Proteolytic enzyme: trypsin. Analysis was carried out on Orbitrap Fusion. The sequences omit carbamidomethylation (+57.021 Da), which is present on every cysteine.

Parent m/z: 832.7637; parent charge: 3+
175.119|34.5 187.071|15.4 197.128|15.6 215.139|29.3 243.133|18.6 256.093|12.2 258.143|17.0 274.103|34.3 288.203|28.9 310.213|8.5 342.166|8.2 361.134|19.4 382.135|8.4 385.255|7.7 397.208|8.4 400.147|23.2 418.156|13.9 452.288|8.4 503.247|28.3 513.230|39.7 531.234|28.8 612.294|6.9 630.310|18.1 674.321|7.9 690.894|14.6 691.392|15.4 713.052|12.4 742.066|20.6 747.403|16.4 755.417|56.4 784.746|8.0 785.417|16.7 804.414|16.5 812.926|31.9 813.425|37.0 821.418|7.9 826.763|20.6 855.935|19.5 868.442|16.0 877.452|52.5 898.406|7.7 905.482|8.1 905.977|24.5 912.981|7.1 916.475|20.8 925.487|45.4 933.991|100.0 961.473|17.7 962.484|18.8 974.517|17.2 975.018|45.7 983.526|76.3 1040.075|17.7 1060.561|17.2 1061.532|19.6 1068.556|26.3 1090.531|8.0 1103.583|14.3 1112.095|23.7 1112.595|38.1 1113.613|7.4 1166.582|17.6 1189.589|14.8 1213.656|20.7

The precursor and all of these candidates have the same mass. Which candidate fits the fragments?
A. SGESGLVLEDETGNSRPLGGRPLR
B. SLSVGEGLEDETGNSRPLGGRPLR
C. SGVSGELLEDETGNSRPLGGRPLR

A = SGESGLVLEDETGNSRPLGGRPLR.

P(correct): 0.99
Interpreted peaks:
175.119,y1
288.203,y2
385.255,y3
690.894,y13++
755.417,y14++
812.926,y15++
877.452,y16++
933.991,y17++
983.526,y18++
1040.075,y19++
1112.095,y21++
784.746,y22+++
274.103,b3
361.134,b4
418.156,b5
630.310,b7
804.414,y15-NH3++
868.442,y16-H2O++
925.487,y17-NH3++
974.517,y18-H2O++
975.018,y18-NH3++
1103.583,y21-NH3++
256.093,b3-H2O
400.147,b5-H2O
513.230,b6-H2O
612.294,b7-H2O
826.763,p-H2O+++
187.071,internal-GE
215.139,internal-LE-CO
243.133,internal-LE
258.143,internal-SGL
691.392,y13++ iso1
813.425,y15++ iso1
1112.595,y21++ iso1